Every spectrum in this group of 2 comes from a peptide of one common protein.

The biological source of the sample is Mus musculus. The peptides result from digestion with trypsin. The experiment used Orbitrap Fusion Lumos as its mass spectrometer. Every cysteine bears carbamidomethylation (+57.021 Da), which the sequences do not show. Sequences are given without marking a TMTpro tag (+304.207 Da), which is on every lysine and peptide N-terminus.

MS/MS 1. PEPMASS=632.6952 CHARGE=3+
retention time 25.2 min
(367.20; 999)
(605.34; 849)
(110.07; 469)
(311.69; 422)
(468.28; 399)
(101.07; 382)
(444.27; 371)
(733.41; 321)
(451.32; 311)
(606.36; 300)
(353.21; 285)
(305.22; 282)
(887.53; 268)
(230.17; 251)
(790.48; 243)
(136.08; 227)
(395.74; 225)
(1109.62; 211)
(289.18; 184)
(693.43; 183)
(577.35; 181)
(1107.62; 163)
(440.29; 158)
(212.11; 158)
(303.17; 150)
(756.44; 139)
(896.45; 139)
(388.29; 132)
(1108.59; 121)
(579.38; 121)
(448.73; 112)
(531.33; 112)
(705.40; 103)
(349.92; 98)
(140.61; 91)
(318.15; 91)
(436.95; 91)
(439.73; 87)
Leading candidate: YHQYIPPNQK
Reliability: 0.99
Fragment annotation: 101.07 [Q immonium], 110.07 [H immonium], 136.08 [Y immonium], 212.11 [int. PN], 303.17 [b2^2], 305.22 [whole tag], 367.20 [b3^2], 395.74 [y4^2], 439.73 [b4-H2O^2], 440.29 [a1], 444.27 [y5^2], 448.73 [b4^2], 451.32 [y1], 468.28 [b1], 577.35 [a2], 579.38 [y2], 605.34 [b2], 693.43 [y3], 705.40 [a3], 733.41 [b3], 790.48 [y4], 887.53 [y5]

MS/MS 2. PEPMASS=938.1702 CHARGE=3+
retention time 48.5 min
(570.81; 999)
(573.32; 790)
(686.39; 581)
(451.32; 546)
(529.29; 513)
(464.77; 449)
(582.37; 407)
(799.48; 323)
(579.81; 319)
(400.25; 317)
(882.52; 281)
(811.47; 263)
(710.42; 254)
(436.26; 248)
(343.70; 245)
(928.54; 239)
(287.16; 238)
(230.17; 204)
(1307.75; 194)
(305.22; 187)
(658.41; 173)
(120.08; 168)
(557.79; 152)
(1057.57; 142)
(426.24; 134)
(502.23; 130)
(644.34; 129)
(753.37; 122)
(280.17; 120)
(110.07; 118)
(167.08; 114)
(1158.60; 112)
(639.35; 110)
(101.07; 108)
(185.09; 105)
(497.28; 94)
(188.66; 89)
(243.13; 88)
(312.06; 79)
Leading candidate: MHILEETFAEPSLQATQMK
Reliability: 0.99
Fragment annotation: 101.07 [Q immonium], 110.07 [H immonium], 120.08 [F immonium], 167.08 [int. PS-H2O], 185.09 [int. PS], 243.13 [int. LE], 287.16 [b2^2], 305.22 [whole tag], 343.70 [b3^2], 400.25 [b4^2], 426.24 [int. PSLQ], 436.26 [b1], 451.32 [y1], 464.77 [b5^2], 497.28 [y6-NH3^2], 529.29 [b6^2], 570.81 [b7-H2O^2], 573.32 [b2], 579.81 [b7^2], 582.37 [y2], 644.34 [b8-H2O^2], 658.41 [a3], 686.39 [b3], 710.42 [y3], 799.48 [b4], 811.47 [y4], 882.52 [y5], 928.54 [b5], 1057.57 [b6], 1158.60 [b7], 1307.75 [y9]

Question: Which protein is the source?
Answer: Myocardin-related transcription factor B (Mrtfb, P59759).

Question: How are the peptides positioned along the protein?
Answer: MHILEETFAEPSLQATQMK (102-120), YHQYIPPNQK (294-303).

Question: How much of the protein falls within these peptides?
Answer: Of 1080 residues, they cover 29 (3%).